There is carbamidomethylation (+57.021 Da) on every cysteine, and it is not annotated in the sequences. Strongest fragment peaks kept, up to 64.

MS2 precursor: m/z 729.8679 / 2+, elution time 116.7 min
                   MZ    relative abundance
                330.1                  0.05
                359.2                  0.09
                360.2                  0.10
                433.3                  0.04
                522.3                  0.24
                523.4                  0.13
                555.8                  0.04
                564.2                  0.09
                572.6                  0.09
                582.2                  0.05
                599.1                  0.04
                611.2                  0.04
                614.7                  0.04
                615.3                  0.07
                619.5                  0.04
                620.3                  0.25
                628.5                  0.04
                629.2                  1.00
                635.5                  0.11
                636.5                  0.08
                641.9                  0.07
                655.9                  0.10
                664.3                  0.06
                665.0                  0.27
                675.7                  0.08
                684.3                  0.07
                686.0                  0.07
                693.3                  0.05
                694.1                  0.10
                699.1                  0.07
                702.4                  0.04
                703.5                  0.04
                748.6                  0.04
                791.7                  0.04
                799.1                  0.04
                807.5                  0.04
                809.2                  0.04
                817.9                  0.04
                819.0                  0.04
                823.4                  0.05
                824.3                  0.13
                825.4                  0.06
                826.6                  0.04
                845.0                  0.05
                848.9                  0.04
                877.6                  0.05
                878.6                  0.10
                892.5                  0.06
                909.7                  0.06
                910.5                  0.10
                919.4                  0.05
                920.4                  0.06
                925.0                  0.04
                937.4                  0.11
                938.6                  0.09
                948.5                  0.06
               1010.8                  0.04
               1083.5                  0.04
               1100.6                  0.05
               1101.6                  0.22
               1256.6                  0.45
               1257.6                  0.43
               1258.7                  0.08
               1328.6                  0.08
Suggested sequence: DMTYAELLYRAI
Conf.: 0.99
Elemental formula: C66H103N15O20S; Monoisotopic mass: 1457.7225 Da; Precursor error: -0.8 ppm; Matched intensity: 48%; Bond coverage: 7 of 11; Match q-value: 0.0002; Organism: Schizosaccharomyces pombe; Neutral mass: 1457.721 Da
Ions assigned:
| m/z | ion |
|---|---|
| 359.2 | y3+ |
| 522.3 | y4+ |
| 635.5 | y5+ |
| 748.6 | y6+ |
| 877.6 | y7+ |
| 948.5 | y8+ |
| 582.2 | b5+ |
| 824.3 | b7+ |
| 937.4 | b8+ |
| 1100.6 | b9+ |
| 1256.6 | b10+ |
| 629.2 | b10++ |
| 330.1 | b3-H2O+ |
| 564.2 | b5-H2O+ |
| 693.3 | b6-H2O+ |
| 919.4 | b8-H2O+ |
| 825.4 | b7+ 13C |
| 1257.6 | b10+ 13C |

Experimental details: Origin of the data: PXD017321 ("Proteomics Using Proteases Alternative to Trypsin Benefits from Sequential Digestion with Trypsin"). Source organism: Schizosaccharomyces pombe OY26. The sample: strain: oy26; material: whole cell lysate; extract: in-gel digest with AspN. Cleaved with Asp-N. Measured on LTQ Orbitrap Elite (CID). MS2 resolution: low (0.5 m/z tolerance).